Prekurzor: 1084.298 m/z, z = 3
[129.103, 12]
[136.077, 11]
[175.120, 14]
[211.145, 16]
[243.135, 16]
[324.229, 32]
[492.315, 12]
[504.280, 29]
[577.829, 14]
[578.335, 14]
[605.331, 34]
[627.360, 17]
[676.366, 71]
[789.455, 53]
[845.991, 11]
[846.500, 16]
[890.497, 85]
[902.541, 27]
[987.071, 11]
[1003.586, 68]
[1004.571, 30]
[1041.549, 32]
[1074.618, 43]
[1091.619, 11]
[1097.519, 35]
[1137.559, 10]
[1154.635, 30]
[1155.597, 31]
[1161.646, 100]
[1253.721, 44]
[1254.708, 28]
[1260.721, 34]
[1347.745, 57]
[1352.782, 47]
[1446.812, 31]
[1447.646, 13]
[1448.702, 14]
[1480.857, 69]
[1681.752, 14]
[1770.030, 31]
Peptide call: KGGISNILEELVVQPLLVSVSALTLATETVR at M+1 (90%)
PTMs: none | Chemical formula: C145H253N37O46 | Monoisotopic mass: 3248.8595 Da | Share of listed intensity explained: 83% | Backbone bonds with an ion: 18 of 30 | From protein: T-complex protein 1 subunit delta (CCT4, P50991) | Position in protein: 497-527 | Stretches of unproven order: K1-E10, P15-L16, E28-V30
Assignments: 175.120: y1, 211.145: internal-PL, 243.135: internal-LE, 324.229: internal-PLL, 504.280: y4, 577.829: b11^2, 578.335: b11^2 13C, 605.331: y5, 627.360: b12^2, 676.366: y6, 789.455: y7, 845.991: b16^2, 846.500: b16^2 13C, 890.497: y8, 902.541: b17^2, 987.071: b19-NH3^2, 1003.586: y9, 1041.549: b10, 1074.618: y10, 1154.635: b11, 1161.646: y11, 1253.721: b12, 1260.721: y12, 1347.745: y13, 1352.782: b13, 1446.812: y14, 1480.857: b14, 1770.030: y17

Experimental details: Sample origin: Homo sapiens. Enzymatic digestion was performed using trypsin. Peptide fragmentation: HCD.